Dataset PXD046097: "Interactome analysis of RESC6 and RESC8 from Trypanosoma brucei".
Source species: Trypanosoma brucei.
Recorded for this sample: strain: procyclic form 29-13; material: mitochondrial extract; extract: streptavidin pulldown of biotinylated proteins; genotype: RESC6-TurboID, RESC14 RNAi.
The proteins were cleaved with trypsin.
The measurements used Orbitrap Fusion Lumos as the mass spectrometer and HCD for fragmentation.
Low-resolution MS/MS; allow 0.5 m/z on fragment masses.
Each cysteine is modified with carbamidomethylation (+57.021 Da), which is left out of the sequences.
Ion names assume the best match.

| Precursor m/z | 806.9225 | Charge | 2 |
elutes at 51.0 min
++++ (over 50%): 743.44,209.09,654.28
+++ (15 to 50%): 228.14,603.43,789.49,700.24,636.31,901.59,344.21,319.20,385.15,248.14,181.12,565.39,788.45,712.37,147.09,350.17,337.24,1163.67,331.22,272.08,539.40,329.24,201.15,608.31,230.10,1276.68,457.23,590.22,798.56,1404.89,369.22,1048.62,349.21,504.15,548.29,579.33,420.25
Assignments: 147.09 y1+ +K, 248.14 y2+ +T, 901.59 y8+, 1048.62 y9+ +F, 1163.67 y10+ +D, 1276.68 y11+ +I, 1404.89 y12+ +Q, 209.09 b2+ +HA, 337.24 b3+ +Q, 565.39 b5+ +ID, 712.37 b6+ +F, 230.10 y2-H2O+, 319.20 b3-H2O+, 548.29 b5-NH3+, 181.12 a2+
Peptide call: HAQIDFPNTLLDTK (99%)
Mods: none | Chemical formula: C72H113N19O23 | Calculated mass: 1611.8257 Da | Precursor mass error: +3.0 ppm | Share of listed intensity explained: 36% | Cleavages seen: 7 of 13 | Source protein: Methyltransferase (Tb11.02.2710, Q385R2) | Order not fixed by the main ion series: H1-A2, P7-D12